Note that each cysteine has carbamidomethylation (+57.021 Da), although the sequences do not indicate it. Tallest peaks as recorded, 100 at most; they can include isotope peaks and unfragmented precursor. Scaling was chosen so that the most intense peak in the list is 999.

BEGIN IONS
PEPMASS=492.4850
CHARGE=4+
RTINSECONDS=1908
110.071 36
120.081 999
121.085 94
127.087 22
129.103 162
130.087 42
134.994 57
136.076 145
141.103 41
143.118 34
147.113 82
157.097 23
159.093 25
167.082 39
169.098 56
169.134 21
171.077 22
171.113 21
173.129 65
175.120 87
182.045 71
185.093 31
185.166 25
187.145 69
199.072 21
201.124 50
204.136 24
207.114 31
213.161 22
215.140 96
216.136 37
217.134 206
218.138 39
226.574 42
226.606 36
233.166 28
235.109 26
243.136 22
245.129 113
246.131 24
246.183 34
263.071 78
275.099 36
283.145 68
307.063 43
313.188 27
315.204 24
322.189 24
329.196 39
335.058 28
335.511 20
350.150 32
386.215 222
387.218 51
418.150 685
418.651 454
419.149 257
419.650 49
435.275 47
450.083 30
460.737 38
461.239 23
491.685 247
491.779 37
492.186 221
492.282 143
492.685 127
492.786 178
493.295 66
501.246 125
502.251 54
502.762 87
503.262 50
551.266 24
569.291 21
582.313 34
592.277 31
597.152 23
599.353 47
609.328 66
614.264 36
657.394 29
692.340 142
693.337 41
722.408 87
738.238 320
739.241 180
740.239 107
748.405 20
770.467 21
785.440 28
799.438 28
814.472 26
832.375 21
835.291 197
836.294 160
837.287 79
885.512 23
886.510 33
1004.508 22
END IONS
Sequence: EHSM(ox)IFAMPSKPGEFSR - probable
Chemical formula: C86H131N23O26S2 | Precursor error: +1.6 ppm | Backbone bonds with an ion: 5 of 16 | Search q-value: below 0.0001 | Measured neutral mass: 1965.911 Da | Order not shown by the fragments: E1-I5, F6-A7, P9-K11, P12-S16
Peak assignments:
110.071 → immonium H
120.081 → immonium F
121.085 → immonium F isotope
175.120 → y1
245.129 → y2-NH3
246.131 → y2-NH3 isotope
313.188 → int(PSK)
335.511 → y9+++
502.762 → y9++
503.262 → y9++ isotope
614.264 → b5
692.340 → y6
693.337 → y6 isotope
832.375 → b7
1004.508 → y9

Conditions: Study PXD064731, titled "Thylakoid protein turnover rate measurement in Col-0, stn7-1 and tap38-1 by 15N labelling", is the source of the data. Sample from Arabidopsis thaliana. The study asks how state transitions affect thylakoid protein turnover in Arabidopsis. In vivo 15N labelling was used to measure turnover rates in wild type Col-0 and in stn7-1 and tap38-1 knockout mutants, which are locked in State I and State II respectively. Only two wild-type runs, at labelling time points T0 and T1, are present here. The sample: strain: Col-0; genotype: wild type; treatment: 15N metabolic labelling. The enzyme used for digestion was trypsin. The measurements used Orbitrap Exploris 240 as the mass spectrometer and HCD for fragmentation.